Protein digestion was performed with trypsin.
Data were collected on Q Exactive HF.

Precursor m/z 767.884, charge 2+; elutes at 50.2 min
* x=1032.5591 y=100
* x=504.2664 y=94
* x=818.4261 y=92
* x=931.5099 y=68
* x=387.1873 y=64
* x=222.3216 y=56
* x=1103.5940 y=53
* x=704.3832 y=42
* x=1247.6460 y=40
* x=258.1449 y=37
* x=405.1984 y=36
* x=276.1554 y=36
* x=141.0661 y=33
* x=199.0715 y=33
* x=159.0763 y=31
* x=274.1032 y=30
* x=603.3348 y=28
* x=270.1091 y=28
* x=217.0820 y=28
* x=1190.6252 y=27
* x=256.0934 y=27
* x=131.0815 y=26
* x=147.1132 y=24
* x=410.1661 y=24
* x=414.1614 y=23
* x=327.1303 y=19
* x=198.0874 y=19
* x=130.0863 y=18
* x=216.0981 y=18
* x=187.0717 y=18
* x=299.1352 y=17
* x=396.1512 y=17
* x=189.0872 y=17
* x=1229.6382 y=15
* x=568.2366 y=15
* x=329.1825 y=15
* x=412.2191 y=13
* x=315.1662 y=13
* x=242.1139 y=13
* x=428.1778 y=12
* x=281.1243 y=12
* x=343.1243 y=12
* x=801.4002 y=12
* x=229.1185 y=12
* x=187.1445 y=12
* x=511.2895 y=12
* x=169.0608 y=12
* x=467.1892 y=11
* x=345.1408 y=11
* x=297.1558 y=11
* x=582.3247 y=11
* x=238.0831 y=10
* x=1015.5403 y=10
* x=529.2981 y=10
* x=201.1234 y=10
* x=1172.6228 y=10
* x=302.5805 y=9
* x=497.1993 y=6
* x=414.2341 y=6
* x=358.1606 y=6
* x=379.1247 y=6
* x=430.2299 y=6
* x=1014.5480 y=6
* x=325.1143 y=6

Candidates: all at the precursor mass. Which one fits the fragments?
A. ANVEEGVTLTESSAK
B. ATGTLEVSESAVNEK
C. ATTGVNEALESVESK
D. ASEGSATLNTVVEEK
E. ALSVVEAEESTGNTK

D, i.e. ASEGSATLNTVVEEK. Count the b and y ions that match: 1 for A, 2 for B, 2 for C, 14 for D and 1 for E.

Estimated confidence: 99%
Annotated peaks:
y1-NH3 130.0863
a2 131.0815
b2-H2O 141.0661
y1 147.1132
b2 159.0763
internal EG-H2O 169.0608
internal EG 187.0717
internal SE-CO 189.0872
internal NT-H2O 198.0874
internal SE-H2O 199.0715
internal TV 201.1234
internal NT 216.0981
internal SE 217.0820
internal VE 229.1185
internal SEG-H2O 256.0934
y2-H2O 258.1449
b3-H2O 270.1091
internal SEG 274.1032
y2 276.1554
internal NTV-H2O 297.1558
internal NTV 315.1662
b4-H2O 327.1303
internal TLN 329.1825
b4 345.1408
internal VEE 358.1606
y3-H2O 387.1873
y3 405.1984
b5-H2O 414.1614
internal NTVV 414.2341
internal TLNT 430.2299
y4 504.2664
y5 603.3348
y6 704.3832
y7-NH3 801.4002
y7 818.4261
y8 931.5099
y9-H2O 1014.5480
y9-NH3 1015.5403
y9 1032.5591
y10 1103.5940
y11-H2O 1172.6228
y11 1190.6252
y12-H2O 1229.6382
y12 1247.6460